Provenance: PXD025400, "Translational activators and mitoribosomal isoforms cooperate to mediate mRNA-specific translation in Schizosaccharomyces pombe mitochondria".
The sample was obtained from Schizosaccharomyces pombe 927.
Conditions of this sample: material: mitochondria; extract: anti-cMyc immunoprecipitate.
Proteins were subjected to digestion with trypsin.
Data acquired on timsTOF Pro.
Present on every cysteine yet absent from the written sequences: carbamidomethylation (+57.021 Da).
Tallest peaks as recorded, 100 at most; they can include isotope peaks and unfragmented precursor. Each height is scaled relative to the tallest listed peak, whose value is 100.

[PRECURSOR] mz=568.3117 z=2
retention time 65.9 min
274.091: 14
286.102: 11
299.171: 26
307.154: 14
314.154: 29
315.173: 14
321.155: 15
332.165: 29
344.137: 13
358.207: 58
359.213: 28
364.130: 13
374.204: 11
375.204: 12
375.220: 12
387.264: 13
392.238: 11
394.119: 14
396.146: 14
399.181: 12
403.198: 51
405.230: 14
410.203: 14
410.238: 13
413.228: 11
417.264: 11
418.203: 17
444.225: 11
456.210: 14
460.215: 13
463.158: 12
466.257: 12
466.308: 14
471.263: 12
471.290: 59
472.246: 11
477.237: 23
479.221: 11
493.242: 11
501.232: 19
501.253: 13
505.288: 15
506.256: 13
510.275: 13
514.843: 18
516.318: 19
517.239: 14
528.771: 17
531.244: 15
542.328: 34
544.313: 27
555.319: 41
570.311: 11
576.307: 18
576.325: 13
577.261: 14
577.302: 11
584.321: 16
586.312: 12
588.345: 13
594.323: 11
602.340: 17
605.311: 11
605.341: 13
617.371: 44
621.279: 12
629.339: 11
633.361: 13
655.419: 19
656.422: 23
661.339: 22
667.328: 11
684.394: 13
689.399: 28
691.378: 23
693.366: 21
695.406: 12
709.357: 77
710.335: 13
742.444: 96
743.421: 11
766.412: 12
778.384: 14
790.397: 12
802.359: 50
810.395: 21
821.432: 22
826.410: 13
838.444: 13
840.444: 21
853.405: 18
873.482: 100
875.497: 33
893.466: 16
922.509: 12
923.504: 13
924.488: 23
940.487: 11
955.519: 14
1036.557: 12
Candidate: YVMSLAINPK
Probability correct: 99%
Modified residues: none
Chemical formula: C52H86N12O14S
Matched intensity: 20%
Bond coverage: 5 of 9
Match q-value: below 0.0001
Taxon: Schizosaccharomyces pombe
Peak identities:
- 873.482: y8+
- 742.444: y7+
- 471.290: y4+
- 358.207: y3+
- 542.328: y5+
- 359.213: y3+ isotope
- 955.519: y9-NH3+